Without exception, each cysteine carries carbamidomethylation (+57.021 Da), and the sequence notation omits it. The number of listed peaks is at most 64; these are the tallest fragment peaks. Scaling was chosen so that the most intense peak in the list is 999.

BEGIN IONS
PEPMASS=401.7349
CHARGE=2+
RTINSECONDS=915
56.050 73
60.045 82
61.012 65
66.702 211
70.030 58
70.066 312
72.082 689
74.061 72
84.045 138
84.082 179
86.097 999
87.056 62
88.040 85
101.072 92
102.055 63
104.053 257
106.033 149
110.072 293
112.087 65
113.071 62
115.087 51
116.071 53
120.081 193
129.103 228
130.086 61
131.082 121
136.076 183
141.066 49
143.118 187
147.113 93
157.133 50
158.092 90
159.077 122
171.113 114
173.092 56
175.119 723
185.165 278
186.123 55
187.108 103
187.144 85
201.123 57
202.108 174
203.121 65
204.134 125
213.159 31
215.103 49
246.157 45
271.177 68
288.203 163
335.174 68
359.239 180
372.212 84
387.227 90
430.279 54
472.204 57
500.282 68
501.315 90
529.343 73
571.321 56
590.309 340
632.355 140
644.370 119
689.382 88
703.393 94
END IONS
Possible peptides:
1. IGMNVLR: 0.65
2. VAMVVQR: 0.20
3. none of these: 0.15
More than one peptide fits the precursor and some of the fragments.
Precursor neutral mass: 801.455 Da
Marked peaks under the best match: imm(V) (72.08) | imm(L/I) (86.10) | imm(N) (87.06) | imm(M) (104.05) | imm(R-NH3) (112.09) | a(2) (143.12) | y(1)-NH3 (158.09) | b(2) (171.11) | y(1) (175.12) | y(2)-NH3 (271.18) | y(2) (288.20) | y(4) (501.32) | y(5) (632.36) | y(6) (689.38)

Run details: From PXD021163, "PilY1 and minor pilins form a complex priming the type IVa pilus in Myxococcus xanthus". In terms of species, the sample is from Myxococcus xanthus DK 1622. Sample conditions: strain: DK1622 derivative. The protease here was trypsin. Acquired on Q Exactive.